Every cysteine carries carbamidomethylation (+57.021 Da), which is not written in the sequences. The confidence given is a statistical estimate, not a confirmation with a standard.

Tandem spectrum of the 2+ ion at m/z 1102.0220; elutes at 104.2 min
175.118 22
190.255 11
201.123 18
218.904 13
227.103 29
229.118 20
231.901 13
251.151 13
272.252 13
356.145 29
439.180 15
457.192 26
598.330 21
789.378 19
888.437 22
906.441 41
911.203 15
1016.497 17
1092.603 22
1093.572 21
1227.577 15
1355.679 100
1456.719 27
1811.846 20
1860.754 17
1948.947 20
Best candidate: EVYPEETPELGAVMHAMATK (prob. 0.90)
Modifications: none | Monoisotopic mass: 2202.0337 Da | Precursor mass error: -1.9 ppm | Intensity explained: 61% | Cleavages seen: 7 of 19 | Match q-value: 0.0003 | Measured neutral mass: 2202.029 Da
What each peak is: {"789.378": "y7", "888.437": "y8", "1016.497": "y10", "1355.679": "y13", "1456.719": "y14", "1811.846": "y17", "906.441": "y17(2+)", "229.118": "b2", "201.123": "a2", "227.103": "internal-PE", "356.145": "internal-PEE", "457.192": "internal-PEET"}

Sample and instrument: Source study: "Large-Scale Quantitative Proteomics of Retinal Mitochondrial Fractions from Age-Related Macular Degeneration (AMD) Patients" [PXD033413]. The sample was taken from Homo sapiens. Sample details: material: retinal pigment epithelium, organelle-enriched fraction; clinical group: no AMD (Minnesota Grading System stage 1). Digested with trypsin. Run on Orbitrap Fusion Lumos.